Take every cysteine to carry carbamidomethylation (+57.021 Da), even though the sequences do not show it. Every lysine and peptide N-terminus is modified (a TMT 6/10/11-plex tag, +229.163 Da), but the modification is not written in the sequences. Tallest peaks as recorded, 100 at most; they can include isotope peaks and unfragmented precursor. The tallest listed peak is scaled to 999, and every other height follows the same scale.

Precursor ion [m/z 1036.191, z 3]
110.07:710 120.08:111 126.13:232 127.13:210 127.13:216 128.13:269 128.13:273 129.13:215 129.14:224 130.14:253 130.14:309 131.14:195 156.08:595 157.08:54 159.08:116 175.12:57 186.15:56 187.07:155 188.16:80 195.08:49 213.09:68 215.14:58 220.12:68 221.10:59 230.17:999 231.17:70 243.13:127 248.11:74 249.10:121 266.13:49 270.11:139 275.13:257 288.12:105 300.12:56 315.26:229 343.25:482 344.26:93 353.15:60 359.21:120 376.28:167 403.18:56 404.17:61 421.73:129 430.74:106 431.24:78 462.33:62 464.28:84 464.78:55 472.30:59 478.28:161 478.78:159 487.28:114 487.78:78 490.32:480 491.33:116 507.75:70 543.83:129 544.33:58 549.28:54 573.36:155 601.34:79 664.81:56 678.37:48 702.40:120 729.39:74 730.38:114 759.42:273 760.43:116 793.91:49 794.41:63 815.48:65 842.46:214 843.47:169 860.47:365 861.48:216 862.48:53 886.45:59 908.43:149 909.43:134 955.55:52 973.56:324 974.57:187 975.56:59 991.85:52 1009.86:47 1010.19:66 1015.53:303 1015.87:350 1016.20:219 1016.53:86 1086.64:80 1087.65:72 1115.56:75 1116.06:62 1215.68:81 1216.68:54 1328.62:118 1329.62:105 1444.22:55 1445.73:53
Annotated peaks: 156.08 is y1; 343.25 is b1; 490.32 is b2; 759.42 is b5; 860.47 is b6; 973.56 is b7; 1086.64 is b8; 1215.68 is b9; 275.13 is y2-H2O; 403.18 is y3-H2O; 404.17 is y3-NH3; 1328.62 is y11-CH4SO; 842.46 is b6-H2O; 955.55 is b7-H2O; 315.26 is a1; 462.33 is a2; 270.11 is PGD internal; 288.12 is ETG internal; 110.07 is imm H; 120.08 is imm F; 230.17 is cleaved tag; 126.13 is reporter; 127.13 is reporter; 127.13 is reporter; 128.13 is reporter; 128.13 is reporter; 129.13 is reporter; 129.14 is reporter; 130.14 is reporter; 130.14 is reporter; 131.14 is reporter; 157.08 is y1 13C; 231.17 is cleaved tag 13C; 344.26 is b1 13C; 491.33 is b2 13C; 760.43 is b5 13C; 843.47 is b6-H2O 13C; 861.48 is b6 13C; 862.48 is b6 13C2; 974.57 is b7 13C; 1087.65 is b8 13C; 1216.68 is b9 13C; 1329.62 is y11-CH4SO 13C
Top candidate: IFPGDTILETGEVIPPM[Oxidation]RDFPDQHH
Match probability: 90%
PTMs: oxidation on M17
Monoisotopic mass: 3105.5433 Da
Matched intensity: 63%
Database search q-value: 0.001
Protein's organism: Mus musculus
Neutral mass: 3105.551 Da
Order not shown by the fragments: P3-D5, T10-H24

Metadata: Sample: Mus musculus. Sample details: strain: C57BL/6 background; material: tibialis anterior muscle; health: mixed: healthy and Duchenne muscular dystrophy models; time: 80 weeks of age; multiplexed genotypes: wild type, mdx, mdx52 (3 mice each); fraction: IEF fraction 38. Protease for the digest: trypsin. Fragment spectra were generated by HCD and measured on Q Exactive.